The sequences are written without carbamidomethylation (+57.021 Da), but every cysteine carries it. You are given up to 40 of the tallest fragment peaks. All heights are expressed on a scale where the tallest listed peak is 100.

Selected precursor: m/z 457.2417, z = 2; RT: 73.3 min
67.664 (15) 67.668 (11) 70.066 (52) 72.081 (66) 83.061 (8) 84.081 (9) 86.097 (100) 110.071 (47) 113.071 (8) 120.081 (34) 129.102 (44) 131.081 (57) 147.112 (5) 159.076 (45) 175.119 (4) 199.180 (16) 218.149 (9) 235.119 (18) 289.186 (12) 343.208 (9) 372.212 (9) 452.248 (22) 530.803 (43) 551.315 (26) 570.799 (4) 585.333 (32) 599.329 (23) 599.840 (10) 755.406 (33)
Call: ASGFVYAAK 99%
Mods: none; Calculated monoisotopic mass: 912.4705 Da; Matched intensity: 47%; Bonds covered: 6 of 8; Protein: Dihydroorotase (pyrC, Q88NW7); Location: 92-100; Taxon: Pseudomonas putida; Observed mass: 912.469 Da
Assignments: 72.081: imm(V) | 84.081: imm(K-NH3) | 120.081: imm(F) | 129.102: y1-H2O | 131.081: a2 | 147.112: y1 | 159.076: b2 | 218.149: y2 | 289.186: y3 | 452.248: y4 | 551.315: y5 | 755.406: y7

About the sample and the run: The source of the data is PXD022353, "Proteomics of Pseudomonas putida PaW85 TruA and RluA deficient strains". Material from Pseudomonas putida KT2440 was analysed. Sample conditions: strain: PaW85 (KT2440 isogenic); material: whole cells; genotype: wild type; medium: M9 glucose + casamino acids; time: mid-log phase. Proteins were subjected to digestion with trypsin. Data acquired on LTQ Orbitrap XL.